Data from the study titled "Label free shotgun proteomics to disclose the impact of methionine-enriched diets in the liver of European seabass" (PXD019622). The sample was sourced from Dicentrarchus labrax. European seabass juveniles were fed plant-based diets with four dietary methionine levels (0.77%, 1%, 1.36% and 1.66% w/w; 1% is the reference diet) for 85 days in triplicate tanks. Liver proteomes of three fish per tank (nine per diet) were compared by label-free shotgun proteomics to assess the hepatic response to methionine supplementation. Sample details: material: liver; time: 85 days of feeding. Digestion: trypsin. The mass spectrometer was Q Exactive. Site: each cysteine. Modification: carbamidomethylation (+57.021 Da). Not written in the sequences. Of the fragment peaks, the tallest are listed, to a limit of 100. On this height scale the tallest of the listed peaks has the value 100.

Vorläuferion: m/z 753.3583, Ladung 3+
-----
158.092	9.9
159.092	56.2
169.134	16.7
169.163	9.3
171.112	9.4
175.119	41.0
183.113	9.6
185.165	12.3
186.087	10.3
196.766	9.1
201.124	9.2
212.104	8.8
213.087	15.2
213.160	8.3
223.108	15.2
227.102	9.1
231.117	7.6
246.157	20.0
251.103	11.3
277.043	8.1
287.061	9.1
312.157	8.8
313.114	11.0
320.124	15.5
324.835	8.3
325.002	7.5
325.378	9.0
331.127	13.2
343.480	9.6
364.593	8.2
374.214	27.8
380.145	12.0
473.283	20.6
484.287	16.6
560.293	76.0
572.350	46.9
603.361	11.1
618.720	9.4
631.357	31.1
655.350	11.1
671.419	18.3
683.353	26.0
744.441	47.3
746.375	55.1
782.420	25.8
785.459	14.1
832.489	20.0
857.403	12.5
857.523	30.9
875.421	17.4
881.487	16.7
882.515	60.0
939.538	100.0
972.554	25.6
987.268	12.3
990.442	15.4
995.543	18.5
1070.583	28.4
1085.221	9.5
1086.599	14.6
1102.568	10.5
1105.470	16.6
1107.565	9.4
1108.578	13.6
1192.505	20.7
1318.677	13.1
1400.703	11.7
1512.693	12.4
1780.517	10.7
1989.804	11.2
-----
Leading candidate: FGDILHVVNASDDEWWQAR (99%)
Modified residues: none
Formula: C102H144N28O31
Monoisotopic mass: 2257.0552 Da
Share of listed intensity explained: 34%
Bond coverage: 13 of 18
From protein: Disks large homolog 1 (dlg1b, A0A8P4GL49)
Observed mass: 2257.053 Da
Residues whose order the peaks leave open: F1-D3, I4-H6, N9-A10
Ion assignments: 158.092: y1-NH3; 159.092: W immonium; 175.119: y1; 246.157: y2; 320.124: b3; 374.214: y3; 560.293: y4; 683.353: b6; 746.375: y5; 782.420: b7; 857.403: y6-H2O; 875.421: y6; 881.487: b8; 990.442: y7; 1105.470: y8; 1192.505: y9; 1512.693: b14